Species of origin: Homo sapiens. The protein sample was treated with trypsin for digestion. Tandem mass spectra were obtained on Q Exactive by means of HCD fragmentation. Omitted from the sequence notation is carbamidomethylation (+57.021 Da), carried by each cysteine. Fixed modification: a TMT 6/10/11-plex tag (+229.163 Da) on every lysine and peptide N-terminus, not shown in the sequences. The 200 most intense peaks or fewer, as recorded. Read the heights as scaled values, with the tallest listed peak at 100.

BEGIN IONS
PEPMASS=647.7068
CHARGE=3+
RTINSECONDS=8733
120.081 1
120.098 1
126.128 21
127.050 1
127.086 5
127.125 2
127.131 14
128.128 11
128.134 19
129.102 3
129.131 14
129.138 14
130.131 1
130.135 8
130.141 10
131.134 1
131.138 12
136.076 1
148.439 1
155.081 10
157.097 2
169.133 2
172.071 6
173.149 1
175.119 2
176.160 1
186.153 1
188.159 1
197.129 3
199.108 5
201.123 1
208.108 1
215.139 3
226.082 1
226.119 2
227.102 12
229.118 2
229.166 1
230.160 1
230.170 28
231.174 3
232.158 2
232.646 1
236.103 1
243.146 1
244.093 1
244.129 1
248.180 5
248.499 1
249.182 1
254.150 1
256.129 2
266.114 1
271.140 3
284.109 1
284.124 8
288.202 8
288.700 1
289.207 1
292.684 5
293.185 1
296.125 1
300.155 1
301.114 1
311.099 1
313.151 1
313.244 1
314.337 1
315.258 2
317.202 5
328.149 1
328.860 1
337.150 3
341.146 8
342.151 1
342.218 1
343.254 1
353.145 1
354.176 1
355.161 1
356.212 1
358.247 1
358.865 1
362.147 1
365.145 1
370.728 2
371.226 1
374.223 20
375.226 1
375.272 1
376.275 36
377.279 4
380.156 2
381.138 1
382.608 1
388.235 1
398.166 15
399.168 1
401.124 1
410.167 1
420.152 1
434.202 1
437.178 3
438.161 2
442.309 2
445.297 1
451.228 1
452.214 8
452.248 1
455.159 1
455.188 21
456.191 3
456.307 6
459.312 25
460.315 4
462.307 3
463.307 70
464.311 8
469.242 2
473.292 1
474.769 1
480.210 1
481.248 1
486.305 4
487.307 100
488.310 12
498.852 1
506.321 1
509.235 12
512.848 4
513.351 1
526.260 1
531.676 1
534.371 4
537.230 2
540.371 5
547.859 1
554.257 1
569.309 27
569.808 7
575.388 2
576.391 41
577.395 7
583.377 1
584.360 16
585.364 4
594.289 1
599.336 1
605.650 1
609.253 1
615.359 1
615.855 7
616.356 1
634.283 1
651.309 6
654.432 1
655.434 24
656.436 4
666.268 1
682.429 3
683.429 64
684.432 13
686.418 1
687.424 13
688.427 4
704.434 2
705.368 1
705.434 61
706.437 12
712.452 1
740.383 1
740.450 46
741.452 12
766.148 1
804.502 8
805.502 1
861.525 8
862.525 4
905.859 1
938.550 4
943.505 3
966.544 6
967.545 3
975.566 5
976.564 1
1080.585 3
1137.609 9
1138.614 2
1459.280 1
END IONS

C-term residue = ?
K (lysine).

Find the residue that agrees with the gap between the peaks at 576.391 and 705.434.
The gap comes to 129.043. The residue that fits is glutamate (E), residue mass 129.043.

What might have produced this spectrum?
SGLPVGPENGVELSK (confidence 0.99)

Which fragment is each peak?
376.275 [y1], 463.307 [y2], 232.158 [y2++], 576.391 [y3], 288.700 [y3++], 705.434 [y4], 804.502 [y5], 861.525 [y6], 975.566 [y7], 317.202 [b1], 374.223 [b2], 487.307 [b3], 584.360 [b4], 683.429 [b5], 740.450 [b6], 966.544 [b8], 1080.585 [b9], 1137.609 [b10], 445.297 [y2-H2O], 687.424 [y4-H2O], 356.212 [b2-H2O], 459.312 [a3], 655.434 [a5], 712.452 [a6], 938.550 [a8], 127.086 [GP-CO internal], 129.102 [VG-CO internal], 155.081 [GP internal], 157.097 [VG internal], 169.133 [PV-CO internal], 172.071 [NG internal], 197.129 [PV internal], 199.108 [PE-CO internal], 201.123 [LS internal], 226.082 [EN-H2O internal], 227.102 [PE internal], 229.118 [VE internal], 244.093 [EN internal], 254.150 [PVG internal], 266.114 [GPE-H2O internal], 271.140 [NGV internal], 284.124 [GPE internal], 301.114 [ENG internal], 341.146 [PEN internal], 398.166 [GPEN internal], 594.289 [PVGPEN internal], 230.170 [whole tag], 126.128 [reporter], 127.125 [reporter], 127.131 [reporter], 128.128 [reporter], 128.134 [reporter], 129.131 [reporter], 129.138 [reporter], 130.131 [reporter], 130.135 [reporter], 130.141 [reporter], 131.134 [reporter], 131.138 [reporter], 231.174 [whole tag M+1], 342.151 [PEN internal M+1], 375.226 [b2 M+1], 377.279 [y1 M+1], 399.168 [GPEN internal M+1], 460.315 [a3 M+1], 464.311 [y2 M+1], 488.310 [b3 M+1], 577.395 [y3 M+1], 585.364 [b4 M+1], 656.436 [a5 M+1], 684.432 [b5 M+1], 688.427 [y4-H2O M+1], 706.437 [y4 M+1], 741.452 [b6 M+1], 805.502 [y5 M+1], 862.525 [y6 M+1], 967.545 [b8 M+1], 976.564 [y7 M+1], 1138.614 [b10 M+1]